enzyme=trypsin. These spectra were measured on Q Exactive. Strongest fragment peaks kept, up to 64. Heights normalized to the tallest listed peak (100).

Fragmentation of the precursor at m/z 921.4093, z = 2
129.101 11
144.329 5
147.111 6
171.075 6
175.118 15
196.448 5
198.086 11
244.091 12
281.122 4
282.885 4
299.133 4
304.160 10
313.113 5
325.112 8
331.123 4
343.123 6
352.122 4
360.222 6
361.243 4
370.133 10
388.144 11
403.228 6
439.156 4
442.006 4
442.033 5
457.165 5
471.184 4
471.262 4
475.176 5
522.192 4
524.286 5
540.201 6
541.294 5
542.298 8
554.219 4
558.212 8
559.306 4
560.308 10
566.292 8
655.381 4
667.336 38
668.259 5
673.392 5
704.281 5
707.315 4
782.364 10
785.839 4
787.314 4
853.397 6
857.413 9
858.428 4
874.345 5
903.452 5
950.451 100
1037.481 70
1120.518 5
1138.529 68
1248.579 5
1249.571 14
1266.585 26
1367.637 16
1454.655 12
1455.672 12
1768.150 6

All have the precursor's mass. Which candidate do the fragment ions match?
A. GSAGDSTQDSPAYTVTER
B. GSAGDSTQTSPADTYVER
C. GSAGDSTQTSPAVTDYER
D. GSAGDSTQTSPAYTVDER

Which one? B, GSAGDSTQTSPADTYVER. How many b and y ions match? 9 for A, 16 for B, 13 for C and 13 for D.

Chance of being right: 98%
Assigned peaks: [(175.118, "y1+"), (304.160, "y2+"), (403.228, "y3+"), (566.292, "y4+"), (667.336, "y5+"), (782.364, "y6+"), (853.397, "y7+"), (950.451, "y8+"), (1037.481, "y9+"), (1138.529, "y10+"), (1266.585, "y11+"), (1367.637, "y12+"), (1454.655, "y13+"), (388.144, "b5+"), (475.176, "b6+"), (704.281, "b8+"), (1120.518, "y10-H2O+"), (1248.579, "y11-H2O+"), (1249.571, "y11-NH3+"), (198.086, "b3-H2O+"), (370.133, "b5-H2O+"), (457.165, "b6-H2O+"), (558.212, "b7-H2O+"), (787.314, "b9-H2O+"), (874.345, "b10-H2O+"), (244.091, "int(AGD)"), (331.123, "int(SAGD)")]